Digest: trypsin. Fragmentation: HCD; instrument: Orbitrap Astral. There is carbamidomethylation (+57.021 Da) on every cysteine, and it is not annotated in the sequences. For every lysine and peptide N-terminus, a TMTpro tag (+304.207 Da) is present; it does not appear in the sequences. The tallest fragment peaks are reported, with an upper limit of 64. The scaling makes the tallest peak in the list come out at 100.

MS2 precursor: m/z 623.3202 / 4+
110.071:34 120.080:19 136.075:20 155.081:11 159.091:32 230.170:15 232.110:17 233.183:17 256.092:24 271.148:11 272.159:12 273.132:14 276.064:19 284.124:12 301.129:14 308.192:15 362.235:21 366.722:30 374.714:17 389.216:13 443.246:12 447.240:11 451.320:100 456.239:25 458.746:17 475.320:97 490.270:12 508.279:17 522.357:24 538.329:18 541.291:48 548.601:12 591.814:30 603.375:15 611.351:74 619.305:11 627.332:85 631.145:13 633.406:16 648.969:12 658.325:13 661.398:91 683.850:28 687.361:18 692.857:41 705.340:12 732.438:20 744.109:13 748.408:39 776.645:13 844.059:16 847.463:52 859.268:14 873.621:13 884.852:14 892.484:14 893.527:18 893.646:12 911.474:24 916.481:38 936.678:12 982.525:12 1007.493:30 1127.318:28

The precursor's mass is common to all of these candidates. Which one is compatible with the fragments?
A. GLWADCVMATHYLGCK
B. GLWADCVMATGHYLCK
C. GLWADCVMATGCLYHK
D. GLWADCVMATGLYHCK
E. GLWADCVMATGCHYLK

The answer is D. b and y ions that find a matching peak: 13 for A, 13 for B, 12 for C, 17 for D and 12 for E.

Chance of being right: 99%
Assignments: 110.071: immonium H; 136.075: immonium Y; 159.091: immonium W; 272.159: internal-TGL; 273.132: internal-YH-CO; 276.064: internal-DC; 301.129: internal-YH; 362.235: b1; 374.714: y3(2+); 451.320: y1; 456.239: y4(2+); 475.320: b2; 541.291: y6(2+); 548.601: y11(3+); 591.814: y7(2+); 611.351: y2; 627.332: y8(2+); 633.406: a3; 661.398: b3; 683.850: y9-H2O(2+); 692.857: y9(2+); 732.438: b4; 748.408: y3; 847.463: b5; 911.474: y4; 1007.493: b6